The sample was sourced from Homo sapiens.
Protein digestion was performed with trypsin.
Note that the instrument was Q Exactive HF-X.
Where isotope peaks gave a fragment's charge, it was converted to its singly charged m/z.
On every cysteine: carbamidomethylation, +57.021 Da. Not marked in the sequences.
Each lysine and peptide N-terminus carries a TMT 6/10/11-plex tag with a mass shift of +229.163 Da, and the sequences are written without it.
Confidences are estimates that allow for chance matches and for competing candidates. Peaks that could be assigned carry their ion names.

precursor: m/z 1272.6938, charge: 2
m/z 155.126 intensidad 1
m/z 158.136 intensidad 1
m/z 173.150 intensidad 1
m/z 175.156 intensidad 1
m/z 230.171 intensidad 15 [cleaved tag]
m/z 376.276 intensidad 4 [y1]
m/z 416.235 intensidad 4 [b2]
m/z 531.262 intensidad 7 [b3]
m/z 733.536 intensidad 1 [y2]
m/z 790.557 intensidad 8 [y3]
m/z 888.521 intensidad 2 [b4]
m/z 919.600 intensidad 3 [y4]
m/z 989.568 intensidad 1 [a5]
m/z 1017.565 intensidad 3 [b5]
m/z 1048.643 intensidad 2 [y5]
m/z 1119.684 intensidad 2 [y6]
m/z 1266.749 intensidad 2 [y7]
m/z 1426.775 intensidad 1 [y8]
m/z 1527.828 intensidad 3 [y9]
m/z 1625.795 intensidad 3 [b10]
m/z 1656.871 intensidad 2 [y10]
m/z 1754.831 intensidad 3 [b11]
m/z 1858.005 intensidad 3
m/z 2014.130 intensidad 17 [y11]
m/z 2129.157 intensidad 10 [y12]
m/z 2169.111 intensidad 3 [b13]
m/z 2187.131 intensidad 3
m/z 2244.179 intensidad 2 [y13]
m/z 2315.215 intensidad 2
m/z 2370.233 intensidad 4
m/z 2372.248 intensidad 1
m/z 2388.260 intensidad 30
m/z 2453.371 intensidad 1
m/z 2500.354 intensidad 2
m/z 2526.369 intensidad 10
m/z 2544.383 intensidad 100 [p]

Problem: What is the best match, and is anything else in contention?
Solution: ADDKETCFAEEGKK, probability 99%

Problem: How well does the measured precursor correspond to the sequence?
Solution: Computed m/z 1272.6929, giving +0.7 ppm error.

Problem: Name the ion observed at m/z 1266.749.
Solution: The signal at m/z 1266.749 corresponds to y7, namely the last 7 residues (FAEEGKK), charge 1+.

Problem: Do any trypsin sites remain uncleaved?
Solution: 2 found, after K4 and K13.

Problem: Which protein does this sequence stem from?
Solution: Albumin (ALB, P02768), residues 585 to 598.